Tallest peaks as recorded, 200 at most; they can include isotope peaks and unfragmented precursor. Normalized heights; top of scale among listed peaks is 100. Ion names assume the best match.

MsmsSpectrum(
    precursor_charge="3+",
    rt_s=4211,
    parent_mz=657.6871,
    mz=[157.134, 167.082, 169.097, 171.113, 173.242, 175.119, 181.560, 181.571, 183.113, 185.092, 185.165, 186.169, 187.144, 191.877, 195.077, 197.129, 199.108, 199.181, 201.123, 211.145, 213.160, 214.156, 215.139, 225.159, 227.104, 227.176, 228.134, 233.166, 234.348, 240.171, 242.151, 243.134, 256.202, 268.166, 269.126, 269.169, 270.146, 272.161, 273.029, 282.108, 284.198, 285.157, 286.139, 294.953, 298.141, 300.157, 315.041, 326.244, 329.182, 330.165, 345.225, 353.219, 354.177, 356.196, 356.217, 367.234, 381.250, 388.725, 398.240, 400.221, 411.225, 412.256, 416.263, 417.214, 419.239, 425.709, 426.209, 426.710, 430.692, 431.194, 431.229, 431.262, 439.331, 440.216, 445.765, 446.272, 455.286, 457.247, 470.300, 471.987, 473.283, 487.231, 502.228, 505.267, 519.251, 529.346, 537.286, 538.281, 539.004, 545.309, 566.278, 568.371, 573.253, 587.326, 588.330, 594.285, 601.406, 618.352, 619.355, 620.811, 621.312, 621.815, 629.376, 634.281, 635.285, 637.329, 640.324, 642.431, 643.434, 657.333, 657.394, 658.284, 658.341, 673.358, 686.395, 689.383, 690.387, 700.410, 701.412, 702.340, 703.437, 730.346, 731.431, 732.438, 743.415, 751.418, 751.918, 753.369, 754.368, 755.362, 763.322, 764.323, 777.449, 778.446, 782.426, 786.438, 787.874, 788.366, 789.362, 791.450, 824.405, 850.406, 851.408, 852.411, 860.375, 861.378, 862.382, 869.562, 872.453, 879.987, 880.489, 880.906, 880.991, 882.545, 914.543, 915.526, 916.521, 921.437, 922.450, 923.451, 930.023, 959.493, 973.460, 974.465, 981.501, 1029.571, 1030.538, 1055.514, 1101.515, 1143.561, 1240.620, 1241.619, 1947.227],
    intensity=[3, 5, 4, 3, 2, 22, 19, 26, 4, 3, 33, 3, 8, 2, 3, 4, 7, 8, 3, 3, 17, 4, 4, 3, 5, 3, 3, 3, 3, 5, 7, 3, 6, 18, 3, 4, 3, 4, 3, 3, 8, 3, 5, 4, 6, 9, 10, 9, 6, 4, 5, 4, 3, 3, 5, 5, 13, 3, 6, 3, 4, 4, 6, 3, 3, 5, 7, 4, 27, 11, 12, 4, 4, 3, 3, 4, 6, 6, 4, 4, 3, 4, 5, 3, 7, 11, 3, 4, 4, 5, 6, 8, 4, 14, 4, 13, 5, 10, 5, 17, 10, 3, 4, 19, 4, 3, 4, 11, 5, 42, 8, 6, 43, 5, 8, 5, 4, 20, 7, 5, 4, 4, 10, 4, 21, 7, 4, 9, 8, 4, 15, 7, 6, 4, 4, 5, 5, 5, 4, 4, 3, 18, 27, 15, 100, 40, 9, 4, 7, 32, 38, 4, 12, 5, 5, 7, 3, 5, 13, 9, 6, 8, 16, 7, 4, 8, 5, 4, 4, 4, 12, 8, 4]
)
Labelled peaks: y1 175.12; y4 519.25; y5 634.28; y6 763.32; y7 860.38; y7^2 430.69; y8 973.46; y8^2 487.23; y9 1143.56; y10 1240.62; y10^2 620.81; y11^2 702.34; b2 213.16; b3 326.24; b4 439.33; b5 568.37; b6 731.43; y4-NH3 502.23; a2 185.17; a6 703.44; int. IIE 356.22; int. PK[+42.0106]L 381.25; int. YPK[+42.0106] 431.23; a2 isotope 186.17; y7^2 isotope 431.19; y10^2 isotope 621.31; y10^2 2nd isotope 621.82; y5 isotope 635.29; b6 isotope 732.44; y6 isotope 764.32; y7 isotope 861.38; y7 2nd isotope 862.38; y8 isotope 974.47; y10 isotope 1241.62
Call: VIIIEYPK[+42.0106]LPEDTNER, probability 99%
Modifications: acetylation on K8; Elemental formula: C89H143N21O29; Precursor error: +1.7 ppm; Cleavages seen: 12 of 15; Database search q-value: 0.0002; Neutral mass: 1970.039 Da

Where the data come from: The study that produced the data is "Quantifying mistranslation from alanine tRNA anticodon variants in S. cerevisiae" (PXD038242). The sample is from Saccharomyces cerevisiae. Sample details: material: cells; medium: medium lacking leucine and uracil. Protease used: trypsin. Instrument: Orbitrap Eclipse, HCD.